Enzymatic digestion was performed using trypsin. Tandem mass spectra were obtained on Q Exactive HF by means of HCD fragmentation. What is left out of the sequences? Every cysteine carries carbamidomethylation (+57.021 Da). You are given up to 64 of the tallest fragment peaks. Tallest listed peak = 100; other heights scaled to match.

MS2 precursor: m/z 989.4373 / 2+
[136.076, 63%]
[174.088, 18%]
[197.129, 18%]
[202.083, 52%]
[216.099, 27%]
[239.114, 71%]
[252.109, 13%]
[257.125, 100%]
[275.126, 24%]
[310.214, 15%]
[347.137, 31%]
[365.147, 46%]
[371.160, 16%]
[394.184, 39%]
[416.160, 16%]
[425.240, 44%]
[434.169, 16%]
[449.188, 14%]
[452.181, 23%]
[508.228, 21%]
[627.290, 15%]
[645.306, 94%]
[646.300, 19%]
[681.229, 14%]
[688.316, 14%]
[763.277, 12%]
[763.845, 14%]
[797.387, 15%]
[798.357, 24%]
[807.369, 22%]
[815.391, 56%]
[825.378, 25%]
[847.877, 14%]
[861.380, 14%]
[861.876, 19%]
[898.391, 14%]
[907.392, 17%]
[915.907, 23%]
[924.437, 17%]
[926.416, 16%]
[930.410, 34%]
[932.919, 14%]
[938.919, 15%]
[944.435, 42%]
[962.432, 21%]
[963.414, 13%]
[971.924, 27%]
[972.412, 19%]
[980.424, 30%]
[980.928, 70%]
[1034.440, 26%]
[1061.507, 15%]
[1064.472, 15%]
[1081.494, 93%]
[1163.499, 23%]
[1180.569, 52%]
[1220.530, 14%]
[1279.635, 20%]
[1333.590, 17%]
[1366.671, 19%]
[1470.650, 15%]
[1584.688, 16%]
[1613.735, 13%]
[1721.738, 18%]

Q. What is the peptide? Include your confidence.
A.
* NSYSCSVVHEGLHNHHT 0.99

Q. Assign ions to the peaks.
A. 257.125: y2 | 1081.494: y9 | 239.114: y2-H2O | 980.928: precursor-NH3^2 | 136.076: imm. Y | 815.391: y7 | 1180.569: y10 | 202.083: b2 | 365.147: b3 | 944.435: y8 | 394.184: y3 | 347.137: b3-H2O | 980.424: precursor-H2O^2 | 1034.440: b9 | 275.126: HH internal | 798.357: y7-NH3 | 1163.499: b10 | 452.181: b4 | 807.369: y14^2 | 508.228: y4 | 1279.635: y11 | 861.876: b15^2 13C | 1366.671: y12 | 1721.738: b15 | 174.088: a2 | 1333.590: b12 | 926.416: y8-H2O | 434.169: b4-H2O | 1584.688: b14 | 1470.650: b13 | 1064.472: y9-NH3 | 797.387: y7-H2O | 861.380: b15^2 | 763.845: y13^2 | 681.229: b6-H2O | 252.109: HN internal | 1613.735: y14

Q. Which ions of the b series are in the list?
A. b2, b3, b4, b9, b10, b12, b13, b14 and b15.

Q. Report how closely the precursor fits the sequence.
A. Expected m/z 989.4347; deviation +2.7 ppm.

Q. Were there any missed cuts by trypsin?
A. No site was missed.